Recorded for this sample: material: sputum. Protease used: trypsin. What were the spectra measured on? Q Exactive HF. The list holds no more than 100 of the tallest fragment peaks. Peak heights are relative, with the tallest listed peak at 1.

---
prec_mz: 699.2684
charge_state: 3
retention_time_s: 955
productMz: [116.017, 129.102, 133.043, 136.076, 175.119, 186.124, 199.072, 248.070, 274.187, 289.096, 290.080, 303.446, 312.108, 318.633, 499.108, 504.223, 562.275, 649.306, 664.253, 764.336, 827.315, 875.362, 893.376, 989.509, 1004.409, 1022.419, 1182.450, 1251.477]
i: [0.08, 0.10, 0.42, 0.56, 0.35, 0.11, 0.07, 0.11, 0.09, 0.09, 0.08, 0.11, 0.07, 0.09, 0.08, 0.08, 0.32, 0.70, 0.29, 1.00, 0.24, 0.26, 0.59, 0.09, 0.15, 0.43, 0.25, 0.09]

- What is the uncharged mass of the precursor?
  A neutral mass of 2094.783 Da follows from (m/z − 1.00728) × 3.

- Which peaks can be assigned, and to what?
  imm C(cam) 133.04
imm Y 136.08
y1 175.12
b1 186.12
internal SC(cam) 248.07
y2 274.19
internal C(cam)Q 289.10
internal C(cam)E 290.08
b4 504.22
y4 562.28
y5 649.31
b5 664.25
y6 764.34
b6 827.32
y7-H2O 875.36
y7 893.38
y8-H2O 1004.41
y8 1022.42
y9 1182.45
y10-H2O 1251.48

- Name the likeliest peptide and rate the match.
  1) (cam)-KTGC(cam)C(cam)YSC(cam)EEDSC(cam)QVR (probable)